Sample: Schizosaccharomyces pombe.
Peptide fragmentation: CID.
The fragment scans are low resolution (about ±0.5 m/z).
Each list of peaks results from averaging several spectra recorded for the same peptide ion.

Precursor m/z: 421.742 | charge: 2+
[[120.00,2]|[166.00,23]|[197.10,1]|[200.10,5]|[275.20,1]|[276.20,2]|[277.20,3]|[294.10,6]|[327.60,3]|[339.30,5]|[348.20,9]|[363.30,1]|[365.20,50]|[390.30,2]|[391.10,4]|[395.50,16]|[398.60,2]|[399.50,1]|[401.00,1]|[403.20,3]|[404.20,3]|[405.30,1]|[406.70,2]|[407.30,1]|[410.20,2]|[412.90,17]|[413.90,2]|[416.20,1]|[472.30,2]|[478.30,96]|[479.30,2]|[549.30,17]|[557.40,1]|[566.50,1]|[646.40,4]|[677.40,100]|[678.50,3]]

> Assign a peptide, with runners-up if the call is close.
VPPAIAQF
Certainty: almost certain, 99%

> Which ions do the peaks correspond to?
120.00 (imm(F)), 166.00 (y1), 348.20 (y3-NH3), 365.20 (y3 or b4), 412.90 (parent-H2O++), 478.30 (y4), 479.30 (y4 isotope), 549.30 (y5 or b6), 646.40 (y6), 677.40 (b7), 678.50 (b7 isotope)

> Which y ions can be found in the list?
y1, y4 and y6.